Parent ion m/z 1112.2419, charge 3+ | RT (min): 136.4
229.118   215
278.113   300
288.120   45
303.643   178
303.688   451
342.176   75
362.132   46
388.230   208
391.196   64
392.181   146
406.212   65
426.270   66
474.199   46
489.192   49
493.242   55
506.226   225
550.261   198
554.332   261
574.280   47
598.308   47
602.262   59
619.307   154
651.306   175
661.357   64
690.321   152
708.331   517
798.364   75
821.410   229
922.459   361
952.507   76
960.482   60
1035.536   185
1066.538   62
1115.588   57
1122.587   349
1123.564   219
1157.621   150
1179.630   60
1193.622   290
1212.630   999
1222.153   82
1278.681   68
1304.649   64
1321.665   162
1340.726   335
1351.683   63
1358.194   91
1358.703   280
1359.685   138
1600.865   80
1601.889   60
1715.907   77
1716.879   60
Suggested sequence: DIYNIC[Carbamidomethyl]LEAQ[Deamidated]LTALDFIKPGVSAAQVDAAAR 80%
Neutral mass: 3333.704 Da
Interpreted peaks:
229.118 b2
388.230 y4
391.196 int IYN
392.181 b3
474.199 int C[Carbamidomethyl]LEA
489.192 b4-NH3
506.226 b4
598.308 y13-NH3++
619.307 b5
1115.588 y12
1157.621 y23++
1212.630 y13
1222.153 y24++
1278.681 y25++
1340.726 y14
1358.194 b25-H2O++
1358.703 y26++
1600.865 y16
1715.907 y17

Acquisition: The sample under study is from Streptococcus mutans serotype C. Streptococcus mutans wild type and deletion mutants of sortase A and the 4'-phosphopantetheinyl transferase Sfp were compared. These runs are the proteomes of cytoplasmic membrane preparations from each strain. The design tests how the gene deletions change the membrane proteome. The sample: material: cytoplasmic membrane; medium: Terleckyj defined medium; genotype: wild type. Proteolysis was carried out with trypsin. The spectra were recorded on Q Exactive HF.